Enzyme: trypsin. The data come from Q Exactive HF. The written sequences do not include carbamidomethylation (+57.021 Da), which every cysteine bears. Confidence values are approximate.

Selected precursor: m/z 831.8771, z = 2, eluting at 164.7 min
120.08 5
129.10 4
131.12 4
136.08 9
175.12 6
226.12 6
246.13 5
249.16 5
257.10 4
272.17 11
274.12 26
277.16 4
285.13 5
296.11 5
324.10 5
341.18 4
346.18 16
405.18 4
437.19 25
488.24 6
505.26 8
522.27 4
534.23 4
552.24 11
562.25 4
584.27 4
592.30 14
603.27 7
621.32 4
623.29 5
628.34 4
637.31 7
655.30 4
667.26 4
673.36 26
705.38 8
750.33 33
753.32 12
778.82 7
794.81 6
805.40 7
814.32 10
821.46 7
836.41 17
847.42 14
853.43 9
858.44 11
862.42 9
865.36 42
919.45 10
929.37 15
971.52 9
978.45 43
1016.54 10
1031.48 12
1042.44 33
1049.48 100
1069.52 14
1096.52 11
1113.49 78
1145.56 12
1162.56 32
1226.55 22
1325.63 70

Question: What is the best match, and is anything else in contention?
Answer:
1) LCYIALDFDEEM[Oxidation]K (confident)

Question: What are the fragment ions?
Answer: 120.08 -> F immonium; 129.10 -> y1-H2O; 136.08 -> Y immonium; 246.13 -> a2; 274.12 -> b2; 405.18 -> y3-H2O; 437.19 -> b3; 488.24 -> y4-CH4SO; 534.23 -> y4-H2O; 552.24 -> y4; 603.27 -> y5-CH4SO; 667.26 -> y5; 750.33 -> y6-CH4SO; 814.32 -> y6; 865.36 -> y7-CH4SO; 929.37 -> y7; 978.45 -> y8-CH4SO; 1042.44 -> y8; 1049.48 -> y9-CH4SO; 1113.49 -> y9; 1162.56 -> y10-CH4SO; 1226.55 -> y10; 1325.63 -> y11-CH4SO